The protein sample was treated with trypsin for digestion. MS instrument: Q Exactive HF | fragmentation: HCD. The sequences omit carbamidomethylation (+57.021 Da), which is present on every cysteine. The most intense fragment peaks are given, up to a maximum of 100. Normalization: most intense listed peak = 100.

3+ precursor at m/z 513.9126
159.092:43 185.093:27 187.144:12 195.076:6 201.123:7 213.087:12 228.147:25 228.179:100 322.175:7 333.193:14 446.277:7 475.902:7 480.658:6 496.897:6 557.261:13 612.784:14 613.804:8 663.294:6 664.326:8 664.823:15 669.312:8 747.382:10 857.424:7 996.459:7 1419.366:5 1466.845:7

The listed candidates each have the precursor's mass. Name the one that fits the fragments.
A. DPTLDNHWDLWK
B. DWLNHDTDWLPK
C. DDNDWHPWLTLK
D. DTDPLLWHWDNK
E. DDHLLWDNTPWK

It's A: DPTLDNHWDLWK. Totals of matched b and y ions: 7 for A, 0 for B, 0 for C, 0 for D and 1 for E.

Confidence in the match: 0.99
Peak assignments:
159.092  immonium W
185.093  a2
195.076  b2-H2O
213.087  b2
333.193  y2
446.277  y3
557.261  y8++
613.804  y9++
664.326  y10++
747.382  y5